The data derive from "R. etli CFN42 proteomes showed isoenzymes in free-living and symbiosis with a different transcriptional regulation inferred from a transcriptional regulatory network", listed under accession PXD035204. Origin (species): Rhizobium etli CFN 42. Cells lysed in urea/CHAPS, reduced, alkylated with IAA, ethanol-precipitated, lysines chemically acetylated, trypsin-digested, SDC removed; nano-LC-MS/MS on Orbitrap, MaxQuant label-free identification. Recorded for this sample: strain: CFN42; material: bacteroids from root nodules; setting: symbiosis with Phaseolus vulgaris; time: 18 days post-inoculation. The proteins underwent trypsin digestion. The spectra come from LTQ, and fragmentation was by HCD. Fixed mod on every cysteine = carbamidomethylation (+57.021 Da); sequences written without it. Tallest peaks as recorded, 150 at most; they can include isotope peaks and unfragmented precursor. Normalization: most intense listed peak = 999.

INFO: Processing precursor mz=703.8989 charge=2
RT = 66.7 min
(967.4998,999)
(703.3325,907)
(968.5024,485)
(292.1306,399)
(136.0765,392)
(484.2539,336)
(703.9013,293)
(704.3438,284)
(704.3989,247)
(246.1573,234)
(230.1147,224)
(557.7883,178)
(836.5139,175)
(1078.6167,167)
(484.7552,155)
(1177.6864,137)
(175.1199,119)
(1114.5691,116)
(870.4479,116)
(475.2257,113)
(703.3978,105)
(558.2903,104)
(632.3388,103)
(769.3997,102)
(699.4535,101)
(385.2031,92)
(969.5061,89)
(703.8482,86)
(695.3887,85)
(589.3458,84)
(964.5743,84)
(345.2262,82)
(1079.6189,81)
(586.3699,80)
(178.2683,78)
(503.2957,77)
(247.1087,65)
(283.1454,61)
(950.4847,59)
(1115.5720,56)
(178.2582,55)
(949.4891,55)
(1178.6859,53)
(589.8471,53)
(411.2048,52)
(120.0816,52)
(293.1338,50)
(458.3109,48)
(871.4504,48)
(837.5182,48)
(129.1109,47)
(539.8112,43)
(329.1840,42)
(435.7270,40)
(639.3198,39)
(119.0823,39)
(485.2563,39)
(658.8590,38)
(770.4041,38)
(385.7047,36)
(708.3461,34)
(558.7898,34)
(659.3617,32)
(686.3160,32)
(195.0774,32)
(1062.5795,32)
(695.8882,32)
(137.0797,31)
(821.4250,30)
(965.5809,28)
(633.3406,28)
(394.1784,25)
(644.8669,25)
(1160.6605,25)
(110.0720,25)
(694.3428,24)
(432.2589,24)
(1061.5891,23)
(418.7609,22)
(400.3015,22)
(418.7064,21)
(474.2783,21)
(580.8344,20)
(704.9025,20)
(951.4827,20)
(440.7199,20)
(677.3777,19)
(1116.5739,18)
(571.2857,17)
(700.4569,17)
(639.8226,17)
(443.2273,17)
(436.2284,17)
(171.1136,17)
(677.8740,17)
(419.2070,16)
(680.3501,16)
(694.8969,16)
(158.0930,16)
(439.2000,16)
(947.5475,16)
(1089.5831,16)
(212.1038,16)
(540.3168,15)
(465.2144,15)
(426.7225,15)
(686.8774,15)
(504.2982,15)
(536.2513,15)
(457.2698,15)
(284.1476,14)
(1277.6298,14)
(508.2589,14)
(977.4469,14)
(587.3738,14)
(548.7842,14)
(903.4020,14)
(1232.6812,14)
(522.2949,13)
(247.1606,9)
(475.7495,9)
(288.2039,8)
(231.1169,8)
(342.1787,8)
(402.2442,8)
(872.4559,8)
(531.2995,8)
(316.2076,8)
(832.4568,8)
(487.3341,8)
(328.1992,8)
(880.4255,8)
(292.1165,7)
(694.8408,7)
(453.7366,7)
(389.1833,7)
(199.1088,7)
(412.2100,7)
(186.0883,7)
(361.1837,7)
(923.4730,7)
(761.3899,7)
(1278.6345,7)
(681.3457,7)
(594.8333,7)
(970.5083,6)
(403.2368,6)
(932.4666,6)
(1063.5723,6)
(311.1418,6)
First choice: TQVNQHLQIGIR (prob. 99%)
Modified residues: none; Molecular formula: C60H103N21O18; Calculated monoisotopic mass: 1405.7790 Da; Bond coverage: 10 of 11; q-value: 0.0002; Species: Rhizobium etli; Measured neutral mass: 1405.783 Da; Order taken from the database: T1-Q2
Annotation: 110.0720 is imm. H | 158.0930 is y1-NH3 | 175.1199 is y1 | 212.1038 is b2-H2O | 230.1147 is b2 | 231.1169 is b2 M+1 | 288.2039 is y2 | 328.1992 is y3-NH3 | 329.1840 is b3 | 342.1787 is int QVN | 345.2262 is y3 | 418.7609 is y7++ | 443.2273 is b4 | 458.3109 is y4 | 474.2783 is y8-NH3++ | 531.2995 is y9-NH3++ | 539.8112 is y9++ | 540.3168 is y9++ M+1 | 571.2857 is b5 | 580.8344 is y10-NH3++ | 586.3699 is y5 | 587.3738 is y5 M+1 | 589.3458 is y10++ | 589.8471 is y10++ M+1 | 644.8669 is y11-NH3++ | 680.3501 is a6 | 694.8969 is precursor-H2O++ | 695.3887 is precursor-NH3++ | 695.8882 is precursor-NH3++ M+1 | 699.4535 is y6 | 700.4569 is y6 M+1 | 703.9013 is precursor++ | 704.3989 is precursor++ M+1 | 704.9025 is precursor++ M+2 | 708.3461 is b6 | 821.4250 is b7 | 836.5139 is y7 | 837.5182 is y7 M+1 | 932.4666 is b8-NH3 | 947.5475 is y8-NH3 | 949.4891 is b8 | 950.4847 is b8 M+1 | 951.4827 is b8 M+2 | 964.5743 is y8 | 965.5809 is y8 M+1 | 1061.5891 is y9-NH3 | 1062.5795 is b9 | 1078.6167 is y9 | 1079.6189 is y9 M+1 | 1160.6605 is y10-NH3 | 1177.6864 is y10 | 1178.6859 is y10 M+1 | 1232.6812 is b11
Apparently also in the isolation window: GAYFPTHEASGLR (2+), giving 292.1306 is b3 | 432.2589 is y4 | 439.2000 is b4 | 503.2957 is y5 | 536.2513 is b5 | 632.3388 is y6 | 769.3997 is y7 | 870.4479 is y8 | 903.4020 is b8 | 967.4998 is y9 | 1114.5691 is y10 | 1277.6298 is y11